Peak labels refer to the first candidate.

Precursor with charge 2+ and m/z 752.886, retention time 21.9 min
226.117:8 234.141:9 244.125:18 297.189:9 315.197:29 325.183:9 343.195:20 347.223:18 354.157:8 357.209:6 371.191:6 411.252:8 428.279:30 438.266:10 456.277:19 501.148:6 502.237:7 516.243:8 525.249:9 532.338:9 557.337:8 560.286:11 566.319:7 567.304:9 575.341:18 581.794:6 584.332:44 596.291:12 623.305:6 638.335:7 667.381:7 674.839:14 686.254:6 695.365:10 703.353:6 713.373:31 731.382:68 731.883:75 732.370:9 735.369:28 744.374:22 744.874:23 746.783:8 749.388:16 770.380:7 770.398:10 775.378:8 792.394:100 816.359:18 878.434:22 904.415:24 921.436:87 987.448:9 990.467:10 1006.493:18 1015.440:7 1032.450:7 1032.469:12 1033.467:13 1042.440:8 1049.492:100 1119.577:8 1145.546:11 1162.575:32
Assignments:
  234.141 y2 +SK
  347.223 y3 +I
  575.341 y5 +GK(carb)
  735.369 y6 +C(cam)
  792.394 y7 +G
  921.436 y8 +E
  1049.492 y9 +Q
  525.249 y9^2
  1162.575 y10 +L
  581.794 y10^2
  674.839 y12^2 +SV
  703.353 y13^2 +G
  244.125 b3 +VGS
  343.195 b4 +V
  456.277 b5 +L
  584.332 b6 +Q
  713.373 b7 +E
  770.398 b8 +G
  987.448 b10 +C(cam)G
  557.337 y5-18
  775.378 y7-17
  904.415 y8-17
  1032.469 y9-17
  516.243 y9-18^2
  1145.546 y10-17
  226.117 b3-18
  325.183 b4-18
  438.266 b5-18
  566.319 b6-18
  567.304 b6-17
  695.365 b7-18
  315.197 a4
  428.279 a5
  744.374 precursor-17^2
  357.209 GSVL internal
  371.191 LQE internal
  502.237 C(cam)GK(carb)I internal
  744.874 precursor-17^2 13C
  1033.467 y9-17 13C
Best hit: VGSVLQEGC(cam)GK(carb)ISK
Probability: 75%
Precursor neutral mass: 1503.757 Da

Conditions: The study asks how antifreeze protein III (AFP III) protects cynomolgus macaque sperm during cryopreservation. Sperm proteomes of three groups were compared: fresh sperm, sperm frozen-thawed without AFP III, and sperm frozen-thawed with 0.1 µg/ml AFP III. The sample: organism: Macaca fascicularis; material: sperm. Proteolytic enzyme: trypsin. Measured on timsTOF Pro.